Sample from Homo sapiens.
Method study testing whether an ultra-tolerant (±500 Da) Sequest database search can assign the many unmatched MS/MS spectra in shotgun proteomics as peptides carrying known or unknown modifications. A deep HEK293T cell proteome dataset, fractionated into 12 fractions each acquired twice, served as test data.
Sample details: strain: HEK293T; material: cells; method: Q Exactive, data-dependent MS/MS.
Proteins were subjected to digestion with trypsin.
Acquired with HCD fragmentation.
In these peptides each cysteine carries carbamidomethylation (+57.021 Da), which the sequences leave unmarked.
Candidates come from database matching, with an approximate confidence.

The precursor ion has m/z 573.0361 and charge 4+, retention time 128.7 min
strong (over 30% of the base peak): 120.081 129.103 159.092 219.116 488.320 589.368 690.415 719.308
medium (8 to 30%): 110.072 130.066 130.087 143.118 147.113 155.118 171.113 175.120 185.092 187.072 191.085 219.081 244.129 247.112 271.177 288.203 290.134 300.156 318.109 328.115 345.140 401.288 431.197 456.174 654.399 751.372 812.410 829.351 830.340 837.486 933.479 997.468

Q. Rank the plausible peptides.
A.
1. M[+15.9949]VLSRPCHPDDQFTTSILR (prob. 99%)

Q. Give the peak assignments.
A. imm H 110.072 | imm F 120.081 | y1+ 175.120 | a2+ 219.116 | b2+ 247.112 | y2-NH3+ 271.177 | y2+ 288.203 | int(TTS) 290.134 | int(PDD) 328.115 | y3+ 401.288 | int(PDDQ) 456.174 | y4+ 488.320 | y5+ 589.368 | y6+ 690.415 | y7+ 837.486 | b8-CH4SO+ 933.479 | b8+ 997.468

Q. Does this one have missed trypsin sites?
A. Zero missed sites.

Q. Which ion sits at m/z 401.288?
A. The peak at m/z 401.288 is y3+: the last 3 residues (ILR), charge 1+.

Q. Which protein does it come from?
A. Integrator complex subunit 3 (INTS3, Q68E01), residues 860 to 878.